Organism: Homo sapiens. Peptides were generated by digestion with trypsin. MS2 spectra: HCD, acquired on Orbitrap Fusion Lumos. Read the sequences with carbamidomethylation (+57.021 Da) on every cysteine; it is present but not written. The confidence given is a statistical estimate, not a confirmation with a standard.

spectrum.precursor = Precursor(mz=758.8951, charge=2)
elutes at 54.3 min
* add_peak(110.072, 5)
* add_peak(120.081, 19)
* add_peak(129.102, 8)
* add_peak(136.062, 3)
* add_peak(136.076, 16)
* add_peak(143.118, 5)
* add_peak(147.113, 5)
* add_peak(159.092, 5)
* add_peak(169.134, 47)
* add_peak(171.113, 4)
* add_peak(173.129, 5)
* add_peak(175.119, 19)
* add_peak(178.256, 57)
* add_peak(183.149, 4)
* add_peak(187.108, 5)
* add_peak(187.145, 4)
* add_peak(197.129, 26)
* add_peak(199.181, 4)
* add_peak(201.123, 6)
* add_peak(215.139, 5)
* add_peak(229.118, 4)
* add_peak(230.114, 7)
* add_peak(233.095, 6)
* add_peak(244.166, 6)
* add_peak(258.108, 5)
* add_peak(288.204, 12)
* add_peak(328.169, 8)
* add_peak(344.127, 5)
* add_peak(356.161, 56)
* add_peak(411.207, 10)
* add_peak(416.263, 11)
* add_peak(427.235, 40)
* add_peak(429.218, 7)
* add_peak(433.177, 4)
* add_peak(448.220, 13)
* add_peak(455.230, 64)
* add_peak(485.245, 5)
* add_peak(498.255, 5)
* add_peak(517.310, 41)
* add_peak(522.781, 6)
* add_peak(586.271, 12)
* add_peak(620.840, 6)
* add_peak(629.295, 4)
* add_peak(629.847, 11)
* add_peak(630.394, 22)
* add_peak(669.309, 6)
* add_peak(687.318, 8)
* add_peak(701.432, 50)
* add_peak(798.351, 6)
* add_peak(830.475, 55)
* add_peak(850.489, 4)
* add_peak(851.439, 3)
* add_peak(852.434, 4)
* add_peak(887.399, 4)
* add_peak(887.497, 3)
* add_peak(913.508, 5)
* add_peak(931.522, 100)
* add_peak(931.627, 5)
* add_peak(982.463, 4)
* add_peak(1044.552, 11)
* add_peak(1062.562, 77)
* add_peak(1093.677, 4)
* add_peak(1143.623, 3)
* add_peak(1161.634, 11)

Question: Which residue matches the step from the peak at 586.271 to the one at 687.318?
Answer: The two peaks differ by 101.047; this matches threonine (T), residue mass 101.048.

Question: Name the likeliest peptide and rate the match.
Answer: {"[Gln->pyro-Glu]-QFPVMTEAITQIR": "99%"}

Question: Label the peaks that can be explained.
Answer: y8 931.52, y9 1062.56, b4 455.23, b3 356.16, y7 830.48, y6 701.43, int(PV-CO) 169.13, y4 517.31, a4 427.24, int(PV) 197.13, y5 630.39, y1 175.12, imm. F 120.08, y2 288.20, b5 586.27, y11 2+ 629.85, y3 416.26, y10 1161.63, y9-H2O 1044.55, b6 687.32, a3 328.17, int(TQ) 230.11, int(PVMT) 429.22, b6-H2O 669.31, int(MT) 233.10, y9-H2O 2+ 522.78, b7-H2O 798.35, y11-H2O 2+ 620.84, int(IT) 215.14, y8-H2O 913.51, int(PVMTEA) 629.30, b9-H2O 982.46, b8 887.40, int(MTEA) 433.18, int(IT-CO) 187.15, y10-H2O 1143.62